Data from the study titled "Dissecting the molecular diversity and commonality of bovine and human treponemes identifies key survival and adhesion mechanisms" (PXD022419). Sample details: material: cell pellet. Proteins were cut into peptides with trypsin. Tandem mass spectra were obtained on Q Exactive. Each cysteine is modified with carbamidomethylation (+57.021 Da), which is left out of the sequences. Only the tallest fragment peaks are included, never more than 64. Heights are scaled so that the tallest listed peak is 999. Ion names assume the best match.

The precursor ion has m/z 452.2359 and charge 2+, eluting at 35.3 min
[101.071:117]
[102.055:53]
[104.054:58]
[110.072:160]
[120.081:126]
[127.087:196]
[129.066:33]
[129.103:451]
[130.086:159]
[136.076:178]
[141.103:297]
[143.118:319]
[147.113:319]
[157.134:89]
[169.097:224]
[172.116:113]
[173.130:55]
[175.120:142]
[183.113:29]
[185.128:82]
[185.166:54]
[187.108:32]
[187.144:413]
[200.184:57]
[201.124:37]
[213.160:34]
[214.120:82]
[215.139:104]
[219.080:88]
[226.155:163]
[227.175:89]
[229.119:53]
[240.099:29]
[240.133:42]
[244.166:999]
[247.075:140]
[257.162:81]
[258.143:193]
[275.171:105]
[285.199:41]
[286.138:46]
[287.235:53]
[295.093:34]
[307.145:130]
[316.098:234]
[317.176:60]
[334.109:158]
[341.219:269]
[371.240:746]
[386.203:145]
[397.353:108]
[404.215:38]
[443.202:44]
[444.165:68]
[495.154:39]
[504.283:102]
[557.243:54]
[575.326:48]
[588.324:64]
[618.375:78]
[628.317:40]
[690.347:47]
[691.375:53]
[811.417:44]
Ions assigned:
- 104.054: imm. M
- 129.103: y1-H2O
- 130.086: y1-NH3
- 147.113: y1
- 214.120: b2
- 226.155: y2-H2O
- 244.166: y2
- 316.098: int DMS-H2O
- 334.109: int DMS
- 386.203: y7-H2O++
- 575.326: y5
- 690.347: y6
Candidate: NVDMSIPK, probability 98%
Mods: none
Chemical formula: C38H66N10O13S
Error: +4.5 ppm
From protein: ABC transporter ATP-binding protein (HMPREF9195_02169, A0AA87NSK5)
Observed mass: 902.457 Da
Order not fixed by the main ion series: N1-V2, M4-I6